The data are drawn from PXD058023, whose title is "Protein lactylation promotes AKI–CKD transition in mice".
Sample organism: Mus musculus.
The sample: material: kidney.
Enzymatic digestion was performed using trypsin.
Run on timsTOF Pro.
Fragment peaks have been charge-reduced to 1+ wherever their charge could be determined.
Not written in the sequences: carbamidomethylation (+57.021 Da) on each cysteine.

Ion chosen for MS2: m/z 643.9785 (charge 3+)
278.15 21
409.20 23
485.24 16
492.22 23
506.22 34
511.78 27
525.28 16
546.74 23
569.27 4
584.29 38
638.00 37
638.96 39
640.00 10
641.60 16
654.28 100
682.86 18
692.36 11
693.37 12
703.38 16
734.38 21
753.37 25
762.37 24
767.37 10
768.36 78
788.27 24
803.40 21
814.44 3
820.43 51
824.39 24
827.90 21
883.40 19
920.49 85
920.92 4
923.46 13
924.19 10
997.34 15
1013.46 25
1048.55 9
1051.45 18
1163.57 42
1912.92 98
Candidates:
1) GHSLSDGLDEVQK[hydroxyisobutyryl]AEMK 0.85
2) none of these 0.15
Elemental formula: C80H132N22O31S
Calculated mass: 1928.9150 Da
Precursor mass error: -0.7 ppm
Cleavages seen: 9 of 16
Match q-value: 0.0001
Protein match: Metaxin-2 (Mtx2, O88441)
Precursor neutral mass: 1928.914 Da
Order not fixed by the main ion series: G1-L4, S5-G7, K13-A14, M16-K17
Ion assignments: 278.15 y2, 506.22 b10++, 546.74 b11-H2O++, 654.28 b7, 692.36 y5, 753.37 b14-H2O++, 762.37 b14++, 767.37 b8, 768.36 y13++, 803.40 y6-NH3, 820.43 y6, 883.40 b16-H2O++, 1048.55 y8, 1163.57 y9